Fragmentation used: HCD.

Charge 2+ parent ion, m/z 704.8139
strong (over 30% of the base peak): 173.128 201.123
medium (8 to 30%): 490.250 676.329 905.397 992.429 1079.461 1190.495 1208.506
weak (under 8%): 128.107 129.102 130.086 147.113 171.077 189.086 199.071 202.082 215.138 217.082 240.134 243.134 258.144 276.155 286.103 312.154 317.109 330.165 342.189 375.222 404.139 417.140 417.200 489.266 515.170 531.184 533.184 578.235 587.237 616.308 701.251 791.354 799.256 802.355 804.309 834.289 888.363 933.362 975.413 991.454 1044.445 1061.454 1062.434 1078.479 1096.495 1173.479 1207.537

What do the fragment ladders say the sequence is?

The precursor's neutral mass is 1407.613 Da, given m/z 704.8139 and charge 2+.

The y series goes from the C-terminus, and its starting value is water plus a proton (19.018):
y1 147.113: +128.095 = K
y2 276.155: +129.042 = E
y3 375.222: +99.067 = V
y4 490.250: +115.028 = a mass that would fit D
y5 676.329: +186.079 = W
y6 791.354: +115.025 = D
y7 905.397: +114.043 = N
y8 992.429: +87.032 = S
y9 1079.461: +87.032 = S
y10 1208.506: +129.045 = E
Delta mass, final y ion to intact peptide (MH+): 200.11 = a gap, perhaps L/I + S, or T + V

b ladder (N-terminus first), start = proton (1.007):
b2 201.123: +200.116 = a gap, perhaps L/I + S, or T + V
b3 330.165: +129.042 = E
b4 417.200: +87.035 = S

What the steps support is [200.116 Da]ESSNDW[115.028 Da]VEK; they leave the rest open.

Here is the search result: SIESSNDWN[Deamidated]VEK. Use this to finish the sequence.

The gap of 200.116 is SI, calculated 200.116.
The gap of 115.028 is N[Deamidated], calculated 115.027.
Its calculated mass is 1407.615 Da, and the precursor gives 1407.613.

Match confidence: almost certain, 99%
Fragment assignments:
ion	m/z
y1	147.113
y2	276.155
y3	375.222
y4	490.250
y5	676.329
y6	791.354
y7	905.397
y8	992.429
y9	1079.461
y10	1208.506
b2	201.123
b3	330.165
b4	417.200
y1-H2O	129.102
y1-NH3	130.086
y2-H2O	258.144
y9-H2O	1061.454
y9-NH3	1062.434
y10-H2O	1190.495
b3-H2O	312.154
a2	173.128
int(ES-CO)	189.086
int(ES-H2O)	199.071
int(SN)	202.082
int(IE-CO)	215.138
int(ES)	217.082
int(IE)	243.134
int(SND)	317.109
int(SSND)	404.139
int(DWN[Deamidated])	417.140
int(NDWN[Deamidated])	531.184